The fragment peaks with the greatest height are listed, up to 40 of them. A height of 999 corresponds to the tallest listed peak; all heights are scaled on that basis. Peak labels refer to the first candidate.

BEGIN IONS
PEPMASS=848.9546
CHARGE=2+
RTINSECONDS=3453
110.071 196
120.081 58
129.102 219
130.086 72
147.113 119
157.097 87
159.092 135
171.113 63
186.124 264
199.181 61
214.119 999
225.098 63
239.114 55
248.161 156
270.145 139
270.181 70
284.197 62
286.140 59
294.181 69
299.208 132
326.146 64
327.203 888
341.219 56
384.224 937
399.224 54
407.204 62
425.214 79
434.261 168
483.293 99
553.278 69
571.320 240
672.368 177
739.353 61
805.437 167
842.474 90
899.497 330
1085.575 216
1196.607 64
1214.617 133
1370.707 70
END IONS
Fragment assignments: 147.113 (y1 +K) | 248.161 (y2 +T) | 434.261 (y4 +SV) | 571.320 (y5 +H) | 672.368 (y6 +T) | 842.474 (y8 +GL) | 899.497 (y9 +G) | 1085.575 (y10 +W) | 1214.617 (y11 +E) | 1370.707 (y13 +GV) | 214.119 (b2 +(+43.01)-GL) | 327.203 (b3 +L) | 384.224 (b4 +G) | 483.293 (b5 +V) | 129.102 (y1-H2O) | 130.086 (y1-NH3) | 1196.607 (y11-H2O) | 186.124 (a2) | 299.208 (a3) | 157.097 (int GV) | 171.113 (int LG) | 225.098 (int HS) | 239.114 (int TH) | 270.181 (int LGV) | 284.197 (int LLG) | 286.140 (int GVE) | 326.146 (int THS) | 399.224 (int LGVE) | 425.214 (int THSV) | 110.071 (H immonium) | 159.092 (W immonium)
Call: (+43.01)-GLLGVEWGGLTHSVTK (0.99)
Modified residues: carbamylation on the N-terminus
Calculated mass: 1695.8944 Da
Error: +0.1 ppm
Matched intensity: 90%
Source protein: Apolipoprotein B receptor (APOBR, Q0VD83)

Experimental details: Species sampled: Homo sapiens. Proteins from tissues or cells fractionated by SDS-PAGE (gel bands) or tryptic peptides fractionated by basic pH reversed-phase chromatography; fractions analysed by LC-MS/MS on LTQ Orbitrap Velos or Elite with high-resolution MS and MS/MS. Recorded for this sample: clinical group: histologically normal; time: adult; material: monocytes; extract: basic reversed-phase peptide fractionation; method: basic reversed-phase fractionation, LTQ Orbitrap Velos; fraction: 02. Acquired with HCD fragmentation.